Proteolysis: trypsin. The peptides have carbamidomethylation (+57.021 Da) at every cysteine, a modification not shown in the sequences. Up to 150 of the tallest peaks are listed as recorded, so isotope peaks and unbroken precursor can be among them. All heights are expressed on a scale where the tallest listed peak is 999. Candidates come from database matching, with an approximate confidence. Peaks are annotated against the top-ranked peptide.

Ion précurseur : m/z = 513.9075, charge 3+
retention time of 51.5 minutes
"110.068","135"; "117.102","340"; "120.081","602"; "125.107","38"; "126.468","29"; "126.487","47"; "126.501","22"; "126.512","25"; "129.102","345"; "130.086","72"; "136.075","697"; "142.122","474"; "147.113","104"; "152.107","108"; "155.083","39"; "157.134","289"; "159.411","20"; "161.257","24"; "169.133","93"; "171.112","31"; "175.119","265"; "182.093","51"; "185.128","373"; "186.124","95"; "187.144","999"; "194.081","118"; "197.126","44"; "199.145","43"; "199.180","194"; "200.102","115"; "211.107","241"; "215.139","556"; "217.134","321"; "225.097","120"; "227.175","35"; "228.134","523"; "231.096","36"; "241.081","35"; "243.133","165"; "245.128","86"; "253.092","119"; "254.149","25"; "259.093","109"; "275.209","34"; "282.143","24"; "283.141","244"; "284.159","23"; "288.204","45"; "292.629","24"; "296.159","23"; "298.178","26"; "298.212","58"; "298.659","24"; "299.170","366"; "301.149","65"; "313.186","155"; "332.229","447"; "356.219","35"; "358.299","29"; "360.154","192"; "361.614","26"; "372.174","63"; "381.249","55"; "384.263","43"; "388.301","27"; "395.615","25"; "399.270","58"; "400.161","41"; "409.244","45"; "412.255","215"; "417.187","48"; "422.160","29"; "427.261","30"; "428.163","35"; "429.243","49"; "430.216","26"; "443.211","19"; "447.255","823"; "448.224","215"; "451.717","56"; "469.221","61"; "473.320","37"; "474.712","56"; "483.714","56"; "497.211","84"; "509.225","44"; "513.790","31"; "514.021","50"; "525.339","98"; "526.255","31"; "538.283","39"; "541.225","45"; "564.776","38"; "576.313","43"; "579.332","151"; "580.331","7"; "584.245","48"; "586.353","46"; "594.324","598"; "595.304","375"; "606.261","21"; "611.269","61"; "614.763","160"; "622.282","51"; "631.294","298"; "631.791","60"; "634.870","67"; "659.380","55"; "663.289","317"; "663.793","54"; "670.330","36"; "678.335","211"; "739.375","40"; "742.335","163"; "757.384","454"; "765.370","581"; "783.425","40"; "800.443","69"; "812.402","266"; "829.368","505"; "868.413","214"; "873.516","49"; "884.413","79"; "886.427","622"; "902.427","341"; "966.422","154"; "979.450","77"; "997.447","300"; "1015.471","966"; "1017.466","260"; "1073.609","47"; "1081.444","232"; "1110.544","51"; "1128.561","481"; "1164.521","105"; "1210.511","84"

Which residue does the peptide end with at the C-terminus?
Arginine, i.e. R.

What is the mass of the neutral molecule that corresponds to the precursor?
1538.701 Da, from (m/z − 1.00728) × 3.

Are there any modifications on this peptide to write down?
Yes, the peptide is modified: oxidation on M8.

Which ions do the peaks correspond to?
110.068 → imm. H
120.081 → imm. F
175.119 → y1
187.144 → a2
197.126 → b2-H2O
215.139 → b2
288.204 → y2
360.154 → int. PFD
400.161 → int. FDH
448.224 → y3
451.717 → y7-CH4SO^2
474.712 → y7-H2O^2
483.714 → y7^2
497.211 → int. PFDH
541.225 → y8^2
584.245 → int. PFDHS
595.304 → y4
606.261 → y9-NH3^2
614.763 → y9^2
631.294 → y10-CH4SO^2
631.791 → y10-CH4SO^2 iso1
663.289 → y10^2
663.793 → y10^2 iso1
678.335 → y5-CH4SO
742.335 → y5
765.370 → y6-CH4SO
829.368 → y6
902.427 → y7-CH4SO
966.422 → y7
1081.444 → y8
1164.521 → y9-CH4SO
1210.511 → y9-H2O

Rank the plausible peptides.
ITPFDHSM(+15.99)FCLR [99%]

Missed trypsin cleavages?
Missed sites: 0.

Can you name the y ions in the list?
y1, y2, y3, y4, y5, y6, y7, y8, y9 and y10.

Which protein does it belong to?
Mitogen-activated protein kinase (mak2, A0A8S8ZLN6), residues 51 to 62; the same sequence is also encoded elsewhere (other genes: 1).